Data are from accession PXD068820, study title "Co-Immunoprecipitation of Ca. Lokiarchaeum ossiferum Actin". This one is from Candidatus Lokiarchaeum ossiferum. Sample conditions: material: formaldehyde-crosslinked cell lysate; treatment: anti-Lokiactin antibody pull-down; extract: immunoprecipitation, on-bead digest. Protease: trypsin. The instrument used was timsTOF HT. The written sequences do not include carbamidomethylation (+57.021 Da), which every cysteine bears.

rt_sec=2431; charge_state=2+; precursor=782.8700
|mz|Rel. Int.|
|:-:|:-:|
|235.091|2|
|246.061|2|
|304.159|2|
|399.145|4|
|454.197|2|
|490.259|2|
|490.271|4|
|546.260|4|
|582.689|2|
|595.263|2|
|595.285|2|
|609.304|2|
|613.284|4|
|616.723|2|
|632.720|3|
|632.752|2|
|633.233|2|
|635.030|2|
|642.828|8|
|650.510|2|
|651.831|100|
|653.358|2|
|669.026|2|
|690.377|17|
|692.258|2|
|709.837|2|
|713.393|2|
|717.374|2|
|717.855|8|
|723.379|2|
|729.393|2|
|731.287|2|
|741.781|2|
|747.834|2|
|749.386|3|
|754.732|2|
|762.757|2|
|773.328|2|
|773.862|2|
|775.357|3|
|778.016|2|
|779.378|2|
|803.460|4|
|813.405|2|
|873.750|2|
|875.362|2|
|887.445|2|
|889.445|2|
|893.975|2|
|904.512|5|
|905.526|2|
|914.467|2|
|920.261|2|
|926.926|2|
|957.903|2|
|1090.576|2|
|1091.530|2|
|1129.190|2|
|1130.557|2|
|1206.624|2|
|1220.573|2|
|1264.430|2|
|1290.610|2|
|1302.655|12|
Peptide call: MMPDGETITVSVER - very strong
Calculated monoisotopic mass: 1563.7273 Da | Share of listed intensity explained: 60% | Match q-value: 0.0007 | Source protein: Actin, cytoplasmic 2 (NEF87_003313, A0ABY6HUK8) | Measured neutral mass: 1563.725 Da | Termini: one end was not made by the enzyme | Order taken from the database: P3-D4, G5-E6, T9-V10, S11-V12, E13-R14
Fragment ions: y12++ (651.831) | y6 (690.377) | y12 (1302.655) | y12-H2O++ (642.828) | y8 (904.512) | internal-PDGETI (613.284) | y7 (803.460) | b8 (875.362) | y4 (490.259) | y10 (1090.576) | y2 (304.159) | a2 (235.091) | prec-H2O++ (773.862)